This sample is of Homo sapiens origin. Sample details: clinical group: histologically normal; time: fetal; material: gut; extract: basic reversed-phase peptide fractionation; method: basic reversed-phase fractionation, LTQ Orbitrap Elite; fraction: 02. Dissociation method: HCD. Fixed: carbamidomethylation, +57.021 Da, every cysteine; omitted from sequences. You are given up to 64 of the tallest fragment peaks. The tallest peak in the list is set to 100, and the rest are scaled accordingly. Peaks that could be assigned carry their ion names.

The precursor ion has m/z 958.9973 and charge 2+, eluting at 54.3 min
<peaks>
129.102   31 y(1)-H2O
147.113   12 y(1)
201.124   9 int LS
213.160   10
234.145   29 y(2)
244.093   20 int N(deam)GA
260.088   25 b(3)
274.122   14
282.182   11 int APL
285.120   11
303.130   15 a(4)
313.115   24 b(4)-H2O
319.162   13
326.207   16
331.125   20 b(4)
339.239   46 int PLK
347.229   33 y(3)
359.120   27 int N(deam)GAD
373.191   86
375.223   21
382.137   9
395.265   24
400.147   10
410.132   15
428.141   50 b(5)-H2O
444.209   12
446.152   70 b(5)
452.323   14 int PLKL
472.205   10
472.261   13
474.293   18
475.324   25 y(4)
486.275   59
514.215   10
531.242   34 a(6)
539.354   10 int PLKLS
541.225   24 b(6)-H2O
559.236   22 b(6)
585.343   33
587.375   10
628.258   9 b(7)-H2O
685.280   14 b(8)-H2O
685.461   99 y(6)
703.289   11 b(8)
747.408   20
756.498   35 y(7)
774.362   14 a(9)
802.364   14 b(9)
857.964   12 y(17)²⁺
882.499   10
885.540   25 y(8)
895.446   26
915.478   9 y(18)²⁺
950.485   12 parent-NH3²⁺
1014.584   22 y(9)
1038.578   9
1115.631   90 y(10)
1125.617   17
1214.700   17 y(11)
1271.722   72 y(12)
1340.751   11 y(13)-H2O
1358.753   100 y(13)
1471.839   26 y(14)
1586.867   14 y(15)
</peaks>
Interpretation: SN(deam)GADLSGVTEEAPLKLSK
ID confidence: confident
Modified residues: deamidation on N2
Elemental formula: C81H137N21O32
Calculated mass: 1915.9739 Da
Share of listed intensity explained: 71%
Protein match: Alpha-1-antitrypsin (SERPINA1, P01009)
Position in protein: 337-355
Precursor neutral mass: 1915.980 Da